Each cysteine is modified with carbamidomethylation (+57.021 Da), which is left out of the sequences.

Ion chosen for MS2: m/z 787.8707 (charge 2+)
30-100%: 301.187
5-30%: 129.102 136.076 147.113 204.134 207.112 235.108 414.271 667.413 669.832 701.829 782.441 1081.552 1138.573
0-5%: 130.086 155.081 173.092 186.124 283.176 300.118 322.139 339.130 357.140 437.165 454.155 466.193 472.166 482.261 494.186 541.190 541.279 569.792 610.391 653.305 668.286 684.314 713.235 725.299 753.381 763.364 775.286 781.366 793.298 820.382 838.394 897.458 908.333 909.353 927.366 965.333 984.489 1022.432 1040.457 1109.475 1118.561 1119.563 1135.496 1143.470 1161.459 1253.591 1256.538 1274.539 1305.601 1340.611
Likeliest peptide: YASDGPSDN[+0.9840]GPVLPGK, 0.99
Mods: deamidation on N9
Monoisotopic mass: 1573.7260 Da
Precursor mass error: +0.5 ppm
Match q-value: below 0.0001
Source protein: CAP-Gly domain-containing protein (SMACR_04634, A0A8S8ZZ14)
Location: 91-106
Taxon: Sordaria macrospora
Neutral mass: 1573.727 Da
Fragment assignments:
| m/z | ion |
|---|---|
| 147.113 | y1 |
| 204.134 | y2 |
| 301.187 | y3 |
| 414.271 | y4 |
| 610.391 | y6 |
| 667.413 | y7 |
| 782.441 | y8 |
| 897.458 | y9 |
| 984.489 | y10 |
| 1081.552 | y11 |
| 541.279 | y11²⁺ |
| 1138.573 | y12 |
| 569.792 | y12²⁺ |
| 1253.591 | y13 |
| 235.108 | b2 |
| 322.139 | b3 |
| 437.165 | b4 |
| 494.186 | b5 |
| 793.298 | b8 |
| 908.333 | b9 |
| 1161.459 | b12 |
| 1274.539 | b13 |
| 129.102 | y1-H2O |
| 130.086 | y1-NH3 |
| 186.124 | y2-H2O |
| 283.176 | y3-H2O |
| 775.286 | b8-H2O |
| 1143.470 | b12-H2O |
| 1256.538 | b13-H2O |
| 207.112 | a2 |
| 466.193 | a5 |
| 155.081 | int. GP |
| 300.118 | int. PSD |
| 357.140 | int. SDGP |
| 472.166 | int. PSDN[+0.9840]G |
| 136.076 | imm Y |

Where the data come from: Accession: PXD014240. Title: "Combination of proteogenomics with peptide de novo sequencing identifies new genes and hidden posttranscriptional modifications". The origin of the sample is Sordaria macrospora. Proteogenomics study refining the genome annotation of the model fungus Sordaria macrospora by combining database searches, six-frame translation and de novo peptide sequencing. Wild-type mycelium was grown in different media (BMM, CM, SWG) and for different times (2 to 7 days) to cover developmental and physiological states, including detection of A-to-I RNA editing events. The sample: strain: R19027 (wild type); genotype: wild type; genome: PRJNA391581; material: mycelium; time: 7 days; medium: BMM liquid medium; method: trypsin digestion, pH 8. Proteolytic enzyme: trypsin.